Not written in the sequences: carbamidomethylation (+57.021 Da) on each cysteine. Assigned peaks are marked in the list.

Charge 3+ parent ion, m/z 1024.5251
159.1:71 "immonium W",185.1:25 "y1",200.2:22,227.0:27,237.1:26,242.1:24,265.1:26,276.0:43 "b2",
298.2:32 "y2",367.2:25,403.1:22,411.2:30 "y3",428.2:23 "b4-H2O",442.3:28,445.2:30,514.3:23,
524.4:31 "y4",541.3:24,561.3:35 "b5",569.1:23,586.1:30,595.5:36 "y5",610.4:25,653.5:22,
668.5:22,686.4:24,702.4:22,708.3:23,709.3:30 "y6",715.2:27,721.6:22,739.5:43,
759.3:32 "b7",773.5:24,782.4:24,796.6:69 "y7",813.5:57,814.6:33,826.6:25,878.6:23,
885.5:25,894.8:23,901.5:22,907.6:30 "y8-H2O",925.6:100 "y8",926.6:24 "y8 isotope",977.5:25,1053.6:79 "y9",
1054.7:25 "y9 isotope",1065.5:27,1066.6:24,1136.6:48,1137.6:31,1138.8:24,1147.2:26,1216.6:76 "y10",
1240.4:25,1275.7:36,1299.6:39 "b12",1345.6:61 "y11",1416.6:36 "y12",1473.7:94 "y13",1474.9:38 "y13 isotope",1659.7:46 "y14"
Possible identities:
#1 FQLGDPTLNALEIWGAEYQESNALLLR[Label:13C(6)15N(4)]	0.99
PTMs: a heavy SILAC label on R27
Molecular formula: C133[13C]6H213N31[15N]4O43
Calculated mass: 3070.5639 Da
Precursor mass error: -3.4 ppm
Share of listed intensity explained: 51%
Backbone bonds with an ion: 18 of 26
Taxon: Homo sapiens
Measured neutral mass: 3070.553 Da
Residues the ladder does not order: F1-Q2, L3-D5, P6-T7, L8-E12

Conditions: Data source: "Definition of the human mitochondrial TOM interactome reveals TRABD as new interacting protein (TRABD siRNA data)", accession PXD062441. The material is from Homo sapiens. Sample conditions: strain: HEK293 Flp-In T-REx; material: whole cell lysate; medium: SILAC DMEM high glucose with 10% dialyzed FBS; time: 72 h after siRNA transfection; silac mix: TRABD siRNA versus non-targeting siRNA. The digestion used trypsin. The instrument was Orbitrap Ascend, and the fragmentation method was HCD. Fragment tolerance: 0.5 m/z.